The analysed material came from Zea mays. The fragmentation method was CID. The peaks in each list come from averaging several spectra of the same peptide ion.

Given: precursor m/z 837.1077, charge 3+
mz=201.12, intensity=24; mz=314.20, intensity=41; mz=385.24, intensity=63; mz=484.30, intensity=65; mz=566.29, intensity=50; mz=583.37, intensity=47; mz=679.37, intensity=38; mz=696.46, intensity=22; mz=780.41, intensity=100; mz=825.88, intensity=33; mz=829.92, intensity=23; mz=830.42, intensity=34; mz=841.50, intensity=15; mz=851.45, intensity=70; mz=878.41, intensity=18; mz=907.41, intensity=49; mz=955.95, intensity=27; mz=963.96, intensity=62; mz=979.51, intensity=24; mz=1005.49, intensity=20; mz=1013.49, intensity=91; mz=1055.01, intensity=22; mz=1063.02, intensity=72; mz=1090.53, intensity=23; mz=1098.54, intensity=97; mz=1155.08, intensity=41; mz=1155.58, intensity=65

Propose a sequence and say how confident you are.
  SLLAVVLYHTGDFNQATIYQQK [confident]

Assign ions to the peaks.
201.12 (b2) | 314.20 (b3) | 385.24 (b4) | 484.30 (b5) | 566.29 (y4) | 583.37 (b6) | 679.37 (y5) | 696.46 (b7) | 780.41 (y6) | 825.88 (y14 2+) | 829.92 (b15 2+) | 830.42 (b15 2+ M+1) | 841.50 (b8-H2O) | 851.45 (y7) | 907.41 (y15 2+) | 963.96 (y16 2+) | 979.51 (y8) | 1013.49 (y17 2+) | 1063.02 (y18 2+) | 1098.54 (y19 2+) | 1155.08 (y20 2+) | 1155.58 (y20 2+ M+1)

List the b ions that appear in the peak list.
b2, b3, b4, b5, b6, b7 and b15.